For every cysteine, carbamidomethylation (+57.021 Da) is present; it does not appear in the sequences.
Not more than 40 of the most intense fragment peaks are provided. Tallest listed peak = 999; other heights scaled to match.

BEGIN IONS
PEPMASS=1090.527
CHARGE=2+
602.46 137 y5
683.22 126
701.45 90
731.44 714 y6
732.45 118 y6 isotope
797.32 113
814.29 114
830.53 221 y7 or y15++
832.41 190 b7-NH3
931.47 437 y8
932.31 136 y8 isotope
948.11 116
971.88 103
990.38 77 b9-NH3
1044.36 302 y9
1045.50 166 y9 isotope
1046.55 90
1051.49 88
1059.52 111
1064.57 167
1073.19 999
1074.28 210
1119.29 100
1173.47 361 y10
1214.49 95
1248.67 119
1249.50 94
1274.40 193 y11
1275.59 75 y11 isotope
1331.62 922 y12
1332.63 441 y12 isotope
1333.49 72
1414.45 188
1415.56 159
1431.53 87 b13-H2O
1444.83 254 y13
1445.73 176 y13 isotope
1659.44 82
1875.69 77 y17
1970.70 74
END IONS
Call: W[+3.9949]NTDNTLGTEITVEDQLAR
Probability: 0.85
Modified residues: oxidation to kynurenine on W1
Chemical formula: C91H146N26O36
Monoisotopic mass: 2179.0393 Da
Explained intensity: 61%
Bonds covered: 9 of 18
Observed mass: 2179.039 Da
Residues the ladder does not order: W1-N2, T3-T6, T12-V13, D15-R19

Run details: The sample derives from Homo sapiens. Sample details: strain: MCF-7; material: cells; extract: immunoprecipitate, in-gel trypsin digest. Digested with trypsin. Low-resolution MS/MS; allow 0.5 m/z on fragment masses.